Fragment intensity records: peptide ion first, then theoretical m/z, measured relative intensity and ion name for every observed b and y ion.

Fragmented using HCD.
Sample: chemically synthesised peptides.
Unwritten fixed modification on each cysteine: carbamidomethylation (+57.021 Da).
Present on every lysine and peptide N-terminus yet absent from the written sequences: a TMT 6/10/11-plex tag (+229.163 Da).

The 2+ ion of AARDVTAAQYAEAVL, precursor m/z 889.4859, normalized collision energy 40
ion 132.102: 2 (y1)
ion 231.170: 4 (y2)
ion 301.207: 3 (b1)
ion 372.244: 2 (b2)
ion 457.766: 10 (b7^2)
ion 493.285: 19 (b8^2)
ion 528.346: 2 (b3)
ion 557.314: 100 (b9^2)
ion 638.846: 43 (b10^2)
ion 643.372: 6 (b4)
ion 674.365: 29 (b11^2)
ion 738.886: 17 (b12^2)
ion 739.386: 8 (y14^2)
ion 774.404: 2 (b13^2)
ion 843.489: 2 (b6)
ion 914.526: 5 (b7)
ion 985.563: 13 (b8)
ion 1113.621: 16 (b9)
ion 1276.685: 2 (b10)
ion 1347.722: 1 (b11)
ion 1476.764: 2 (b12)

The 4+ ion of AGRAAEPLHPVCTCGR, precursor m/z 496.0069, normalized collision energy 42
ion 175.119: 37 (y1)
ion 232.140: 10 (y2)
ion 257.669: 11 (b3^2)
ion 293.187: 6 (b4^2)
ion 301.207: 7 (b1)
ion 328.706: 15 (b5^2)
ion 358.229: 17 (b2)
ion 392.171: 12 (y3)
ion 393.227: 76 (b6^2)
ion 410.570: 2 (b10^3)
ion 425.189: 2 (y7^2)
ion 441.753: 100 (b7^2)
ion 493.219: 23 (y4)
ion 498.295: 44 (b8^2)
ion 514.330: 5 (b3)
ion 566.825: 11 (b9^2)
ion 585.367: 2 (b4)
ion 653.249: 82 (y5)
ion 656.404: 4 (b5)
ion 752.318: 45 (y6)
ion 785.447: 25 (b6)
ion 849.371: 41 (y7)
ion 882.500: 8 (b7)
ion 995.584: 17 (b8)

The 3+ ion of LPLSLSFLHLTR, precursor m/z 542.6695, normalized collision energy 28
ion 175.119: 24 (y1)
ion 263.658: 68 (y4^2)
ion 276.167: 20 (y2)
ion 320.200: 35 (y5^2)
ion 343.254: 30 (b1)
ion 389.251: 50 (y3)
ion 393.735: 28 (y6^2)
ion 437.251: 41 (y7^2)
ion 526.310: 100 (y4)
ion 553.391: 37 (b3)
ion 619.379: 57 (b9^2)
ion 639.394: 47 (y5)
ion 640.423: 83 (b4)
ion 675.921: 23 (b10^2)
ion 753.507: 28 (b5)
ion 786.462: 47 (y6)
ion 840.539: 34 (b6)
ion 873.494: 58 (y7)
ion 987.608: 44 (b7)
ion 1100.692: 23 (b8)

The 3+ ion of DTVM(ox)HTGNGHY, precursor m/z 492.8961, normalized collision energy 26
ion 182.081: 22 (y1)
ion 319.140: 14 (y2)
ion 345.197: 6 (b1)
ion 393.170: 24 (y7^2)
ion 415.207: 34 (b5^2)
ion 446.245: 18 (b2)
ion 465.731: 35 (b6^2)
ion 466.688: 15 (y8^2)
ion 545.313: 68 (b3)
ion 547.226: 58 (y5)
ion 551.263: 11 (b8^2)
ion 579.774: 69 (b9^2)
ion 648.274: 100 (y6)
ion 692.349: 67 (b4)
ion 785.333: 40 (y7)

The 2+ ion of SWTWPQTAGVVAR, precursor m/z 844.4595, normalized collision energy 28
ion 175.119: 26 (y1)
ion 246.156: 5 (y2)
ion 317.202: 35 (b1)
ion 345.224: 4 (y3)
ion 444.293: 2 (y4)
ion 449.759: 1 (y9^2)
ion 501.314: 6 (y5)
ion 503.282: 27 (b2)
ion 542.799: 1 (y10^2)
ion 572.352: 6 (y6)
ion 604.329: 49 (b3)
ion 673.399: 6 (y7)
ion 790.409: 52 (b4)
ion 898.510: 100 (y9)
ion 1015.520: 7 (b6)
ion 1084.590: 31 (y10)
ion 1116.568: 4 (b7)
ion 1185.637: 32 (y11)
ion 1187.605: 3 (b8)
ion 1244.626: 9 (b9)
ion 1343.695: 5 (b10)
ion 1371.717: 20 (y12)
ion 1442.763: 3 (b11)
ion 1513.800: 8 (b12)

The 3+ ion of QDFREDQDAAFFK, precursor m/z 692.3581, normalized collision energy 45
ion 120.081: 72 (Imm-F)
ion 358.229: 27 (b1)
ion 376.276: 44 (y1)
ion 388.716: 8 (b4^2)
ion 453.238: 3 (b5^2)
ion 473.256: 100 (b2)
ion 510.751: 30 (b6^2)
ion 523.344: 36 (y2)
ion 574.780: 5 (b7^2)
ion 620.324: 23 (b3)
ion 632.294: 42 (b8^2)
ion 667.812: 11 (b9^2)
ion 670.413: 19 (y3)
ion 703.331: 7 (b10^2)
ion 741.450: 11 (y4)
ion 776.425: 2 (b4)
ion 801.909: 3 (y11^2)
ion 812.487: 10 (y5)
ion 927.514: 2 (y6)
ion 1020.495: 8 (b6)
ion 1055.572: 1 (y7)
ion 1148.553: 1 (b7)
ion 1263.580: 9 (b8)
ion 1299.642: 1 (y9)
ion 1334.617: 2 (b9)
ion 1405.655: 1 (b10)